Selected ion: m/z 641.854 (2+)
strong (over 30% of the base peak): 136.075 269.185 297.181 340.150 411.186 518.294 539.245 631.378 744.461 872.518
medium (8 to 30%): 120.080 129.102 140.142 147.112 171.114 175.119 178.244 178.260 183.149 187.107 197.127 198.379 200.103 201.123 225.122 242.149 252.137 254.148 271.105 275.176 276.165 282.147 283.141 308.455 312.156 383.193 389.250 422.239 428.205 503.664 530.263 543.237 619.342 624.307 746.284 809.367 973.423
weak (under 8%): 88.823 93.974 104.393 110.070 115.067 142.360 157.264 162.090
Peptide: (-17.03)-QDLAQIIELTR (confidence 98%)
PTMs: cyclisation to pyroglutamate on the N-terminus | Explained intensity: 48% | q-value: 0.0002 | Neutral mass: 1281.693 Da
Ions assigned: 175.119 y1; 200.103 int. AQ; 242.149 int. QI; 276.165 y2; 312.156 a3; 340.150 b3; 383.193 a4; 389.250 y3; 411.186 b4; 518.294 y4; 539.245 b5; 631.378 y5; 744.461 y6; 872.518 y7

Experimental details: Sample details: organism: Saccharomyces cerevisiae. Enzymatic digestion was performed using trypsin. Fragmentation mode: HCD.